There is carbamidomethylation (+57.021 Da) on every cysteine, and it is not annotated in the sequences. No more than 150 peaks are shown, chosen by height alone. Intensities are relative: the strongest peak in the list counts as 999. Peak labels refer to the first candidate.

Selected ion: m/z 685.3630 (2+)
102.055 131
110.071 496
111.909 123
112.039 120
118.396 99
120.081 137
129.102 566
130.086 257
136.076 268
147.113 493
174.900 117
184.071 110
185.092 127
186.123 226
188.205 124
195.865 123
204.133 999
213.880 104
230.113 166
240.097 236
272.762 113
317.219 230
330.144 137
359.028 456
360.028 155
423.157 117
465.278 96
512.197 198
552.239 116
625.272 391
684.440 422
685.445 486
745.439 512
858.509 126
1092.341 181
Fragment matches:
mz,ion
102.06,a1
110.07,immonium H
129.10,y1-H2O
130.09,y1-NH3
147.11,y1
186.12,y2-H2O
204.13,y2
317.22,y3
512.20,b4
625.27,b5
745.44,y7
What it could be: {"EMNHILSVEIGK": "90%"}
Precursor error: +3.1 ppm; Stretches of unproven order: E1-H4, L6-E9

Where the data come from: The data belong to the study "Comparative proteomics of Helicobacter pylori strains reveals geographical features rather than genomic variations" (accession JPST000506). Peptides were generated by digestion with trypsin.